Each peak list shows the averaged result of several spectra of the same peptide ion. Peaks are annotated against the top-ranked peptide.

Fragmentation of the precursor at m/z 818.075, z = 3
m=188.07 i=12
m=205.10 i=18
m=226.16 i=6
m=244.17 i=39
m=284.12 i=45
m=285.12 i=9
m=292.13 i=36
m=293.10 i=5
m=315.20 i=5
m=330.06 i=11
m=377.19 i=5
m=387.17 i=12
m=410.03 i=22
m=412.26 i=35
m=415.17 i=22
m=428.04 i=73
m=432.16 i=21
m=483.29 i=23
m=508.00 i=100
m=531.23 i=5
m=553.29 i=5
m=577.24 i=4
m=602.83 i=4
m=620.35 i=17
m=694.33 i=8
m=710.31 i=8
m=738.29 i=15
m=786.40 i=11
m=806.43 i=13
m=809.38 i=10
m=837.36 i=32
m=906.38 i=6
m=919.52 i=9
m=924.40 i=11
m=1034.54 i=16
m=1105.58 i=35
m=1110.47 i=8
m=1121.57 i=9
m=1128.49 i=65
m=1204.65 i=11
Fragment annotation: {"y2 +PK": 244.17, "y3 +A": 315.20, "y4 +P": 412.26, "y5 +A": 483.29, "y6 +H": 620.35, "y7 +W": 806.43, "y8 +L": 919.52, "y9 +D": 1034.54, "y10 +A": 1105.58, "y10++": 553.29, "y11 +V": 1204.65, "y11++": 602.83, "y2-H2O": 226.16, "internal HAPA": 377.19}
Best candidate: SAAIDLRC(cam)VN(deam)M(ox)VADLWHAPAPK (prob. 90%)
Formula: C107H170N30O32S2
Calculated mass: 2451.2039 Da

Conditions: Sample organism: Escherichia coli. Fragmentation by HCD.